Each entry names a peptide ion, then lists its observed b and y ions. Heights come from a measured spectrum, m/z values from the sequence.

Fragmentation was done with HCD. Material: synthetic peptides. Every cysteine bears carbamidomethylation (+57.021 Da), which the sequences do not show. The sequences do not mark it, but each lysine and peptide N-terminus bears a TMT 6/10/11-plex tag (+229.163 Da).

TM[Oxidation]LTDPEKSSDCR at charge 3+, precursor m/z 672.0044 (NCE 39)
x=175.119 y=60 (y1)
x=331.218 y=80 (b1)
x=335.150 y=799 (y2)
x=478.253 y=30 (b2)
x=491.253 y=60 (y6²⁺)
x=591.337 y=10 (b3)
x=604.301 y=999 (y8²⁺)
x=624.241 y=20 (y5)
x=661.814 y=30 (y9²⁺)
x=712.338 y=10 (y10²⁺)
x=807.412 y=90 (b5)
x=840.432 y=20 (b11²⁺)
x=1207.594 y=10 (y8)

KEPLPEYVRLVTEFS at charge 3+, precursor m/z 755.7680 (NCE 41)
x=106.050 y=80 (y1)
x=253.118 y=180 (y2)
x=294.218 y=370 (b1²⁺)
x=358.739 y=999 (b2²⁺)
x=407.265 y=939 (b3²⁺)
x=463.807 y=579 (b4²⁺)
x=512.334 y=40 (b5²⁺)
x=576.855 y=669 (b6²⁺)
x=587.428 y=230 (b1)
x=658.387 y=430 (b7²⁺)
x=707.921 y=150 (b8²⁺)
x=716.471 y=200 (b2)
x=785.971 y=70 (b9²⁺)
x=813.523 y=80 (b3)
x=842.514 y=30 (b10²⁺)
x=851.462 y=40 (y7)
x=926.608 y=140 (b4)
x=942.572 y=30 (b12²⁺)
x=950.531 y=40 (y8)
x=1007.093 y=30 (b13²⁺)
x=1113.594 y=140 (y9)
x=1152.703 y=40 (b6)
x=1242.636 y=70 (y10)
x=1339.689 y=390 (y11)
x=1549.826 y=110 (y13)

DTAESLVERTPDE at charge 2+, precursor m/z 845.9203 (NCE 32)
x=345.197 y=20 (b1)
x=360.140 y=20 (y3)
x=615.830 y=20 (b9²⁺)
x=617.289 y=10 (y5)
x=646.325 y=10 (b4)
x=666.354 y=20 (b10²⁺)
x=772.394 y=80 (b12²⁺)
x=846.441 y=999 (b6)
x=945.509 y=10 (b7)

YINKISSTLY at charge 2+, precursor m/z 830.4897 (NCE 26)
x=295.165 y=20 (y2)
x=393.234 y=110 (b1)
x=506.318 y=70 (b2)
x=545.855 y=210 (b5²⁺)
x=589.371 y=150 (b6²⁺)
x=620.361 y=30 (b3)
x=632.887 y=180 (b7²⁺)
x=683.411 y=569 (b8²⁺)
x=739.953 y=999 (b9²⁺)
x=977.618 y=30 (b4)
x=1040.619 y=20 (y7)
x=1090.703 y=30 (b5)
x=1154.662 y=70 (y8)
x=1177.734 y=10 (b6)
x=1267.746 y=70 (y9)

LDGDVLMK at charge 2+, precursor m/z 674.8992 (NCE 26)
x=343.254 y=440 (b1)
x=376.276 y=440 (y1)
x=458.281 y=969 (b2)
x=507.316 y=340 (y2)
x=515.303 y=60 (b3)
x=620.400 y=310 (y3)
x=630.330 y=999 (b4)
x=719.469 y=889 (y4)
x=729.398 y=290 (b5)
x=834.496 y=60 (y5)
x=842.482 y=300 (b6)
x=891.517 y=729 (y6)
x=973.523 y=230 (b7)
x=1006.544 y=390 (y7)

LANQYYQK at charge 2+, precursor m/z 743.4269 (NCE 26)
x=343.254 y=769 (b1)
x=376.276 y=679 (y1)
x=414.291 y=509 (b2)
x=504.334 y=380 (y2)
x=528.334 y=370 (b3)
x=656.393 y=519 (b4)
x=667.398 y=500 (y3)
x=819.456 y=440 (b5)
x=830.461 y=509 (y4)
x=958.520 y=240 (y5)
x=982.520 y=320 (b6)
x=1072.562 y=519 (y6)
x=1110.578 y=390 (b7)
x=1143.600 y=999 (y7)

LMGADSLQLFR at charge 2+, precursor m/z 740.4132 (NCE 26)
x=175.119 y=360 (y1)
x=322.187 y=50 (y2)
x=343.254 y=649 (b1)
x=435.271 y=50 (y3)
x=474.295 y=340 (b2)
x=531.316 y=60 (b3)
x=563.330 y=30 (y4)
x=602.353 y=80 (b4)
x=717.380 y=999 (b5)
x=763.446 y=999 (y6)
x=804.412 y=150 (b6)
x=878.473 y=70 (y7)
x=917.496 y=130 (b7)
x=949.510 y=40 (y8)
x=1006.532 y=270 (y9)
x=1045.555 y=210 (b8)
x=1137.572 y=410 (y10)
x=1158.639 y=140 (b9)
x=1305.707 y=140 (b10)